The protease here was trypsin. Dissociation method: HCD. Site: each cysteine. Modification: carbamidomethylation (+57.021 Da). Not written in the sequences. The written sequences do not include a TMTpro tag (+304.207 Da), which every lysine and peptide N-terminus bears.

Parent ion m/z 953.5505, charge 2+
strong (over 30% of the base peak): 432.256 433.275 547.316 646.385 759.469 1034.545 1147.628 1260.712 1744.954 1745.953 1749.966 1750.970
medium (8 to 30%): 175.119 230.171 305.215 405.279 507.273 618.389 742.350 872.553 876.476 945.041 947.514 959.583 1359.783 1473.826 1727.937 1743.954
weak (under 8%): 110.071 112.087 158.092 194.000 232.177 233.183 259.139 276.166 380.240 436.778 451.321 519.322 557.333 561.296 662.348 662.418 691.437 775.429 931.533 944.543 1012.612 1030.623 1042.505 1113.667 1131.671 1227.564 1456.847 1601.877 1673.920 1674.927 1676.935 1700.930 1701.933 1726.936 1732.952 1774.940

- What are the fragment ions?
  175.119: y1 +R; 276.166: y2 +T; 432.256: y4 +GV; 561.296: y5 +E; 662.348: y6 +T; 775.429: y7 +L; 876.476: y8 +T; 947.514: y9 +A; 1034.545: y10 +S; 1147.628: y11 +L; 1260.712: y12 +L; 1359.783: y13 +V; 1473.826: y14 +N; 433.275: b1 +Q; 547.316: b2 +N; 646.385: b3 +V; 759.469: b4 +L; 872.553: b5 +L; 959.583: b6 +S; 1030.623: b7 +A; 1131.671: b8 +T; 158.092: y1-17; 259.139: y2-17; 1012.612: b7-18; 1113.667: b8-18; 405.279: a1; 519.322: a2; 618.389: a3; 944.543: p-18^2+; 945.041: p-17^2+; 112.087: R-17 immonium; 305.215: cleaved tag

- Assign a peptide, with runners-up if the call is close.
  * QNVLLSATLTEGVTR, 99%

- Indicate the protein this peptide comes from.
  ATP-dependent DNA helicase DDX31 (DDX31, Q9H8H2), residues 417 to 431.

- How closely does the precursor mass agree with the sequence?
  +0.5 ppm, based on a calculated m/z of 953.5501.

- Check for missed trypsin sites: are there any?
  Count: 0.